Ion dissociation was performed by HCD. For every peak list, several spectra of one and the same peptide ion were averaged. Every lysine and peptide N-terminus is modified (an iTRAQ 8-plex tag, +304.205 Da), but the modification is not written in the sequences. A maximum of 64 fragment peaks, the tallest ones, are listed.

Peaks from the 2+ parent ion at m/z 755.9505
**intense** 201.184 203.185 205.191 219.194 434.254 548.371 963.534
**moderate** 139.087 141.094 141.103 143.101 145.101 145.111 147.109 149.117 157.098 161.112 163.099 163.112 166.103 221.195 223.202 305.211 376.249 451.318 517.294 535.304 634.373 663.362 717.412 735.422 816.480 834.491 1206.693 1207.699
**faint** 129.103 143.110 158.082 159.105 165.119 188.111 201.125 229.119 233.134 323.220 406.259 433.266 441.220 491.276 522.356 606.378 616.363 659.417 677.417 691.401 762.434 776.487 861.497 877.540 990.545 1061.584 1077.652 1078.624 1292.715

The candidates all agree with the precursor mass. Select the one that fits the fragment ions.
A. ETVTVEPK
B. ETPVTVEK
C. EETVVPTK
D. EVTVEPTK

It's A: ETVTVEPK. How many b and y ions does each candidate match? 12 for A, 4 for B, 3 for C and 5 for D.

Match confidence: confident, 99%
Peak annotations: tag ion (305.211), a1+ (406.259), b1+ (434.254), y1+ (451.318), b2-H2O+ (517.294), b2+ (535.304), y2+ (548.371), a3+ (606.378), b3-H2O+ (616.363), b3+ (634.373), y3+ (677.417), b4-H2O+ (717.412), b4+ (735.422), y4+ (776.487), b5-H2O+ (816.480), b5+ (834.491), y5+ (877.540), b6+ (963.534), y7+ (1077.652)